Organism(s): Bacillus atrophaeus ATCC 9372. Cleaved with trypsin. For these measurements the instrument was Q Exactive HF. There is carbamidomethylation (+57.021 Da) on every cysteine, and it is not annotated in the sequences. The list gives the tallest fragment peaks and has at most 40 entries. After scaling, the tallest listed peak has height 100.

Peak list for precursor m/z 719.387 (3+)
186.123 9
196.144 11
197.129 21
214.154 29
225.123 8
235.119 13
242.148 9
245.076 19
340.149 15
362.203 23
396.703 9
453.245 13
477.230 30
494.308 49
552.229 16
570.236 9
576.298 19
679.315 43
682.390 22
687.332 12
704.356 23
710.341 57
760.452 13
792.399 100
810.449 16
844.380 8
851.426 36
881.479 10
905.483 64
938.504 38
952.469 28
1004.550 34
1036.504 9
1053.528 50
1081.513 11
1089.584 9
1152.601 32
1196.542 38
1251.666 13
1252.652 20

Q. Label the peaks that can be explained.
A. int PH at 235.12, b8++ at 396.70, b9++ at 453.25, y4 at 494.31, b7 at 679.32, y6 at 682.39, b8 at 792.40, y7 at 810.45, y8 at 881.48, b9 at 905.48, y9 at 938.50, b10 at 1004.55, y10-NH3 at 1036.50, y10 at 1053.53, y11 at 1152.60, y12 at 1251.67

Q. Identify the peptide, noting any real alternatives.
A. IAHDNGAIIVVDGAQSTPHIK - 0.99
Probably mixed in: QLDETFQVDSQK (2+), giving b2 at 242.15, y3 at 362.20, y4 at 477.23, y5 at 576.30, y6 at 704.36, y7 at 851.43, y8 at 952.47, y9 at 1081.51, y10 at 1196.54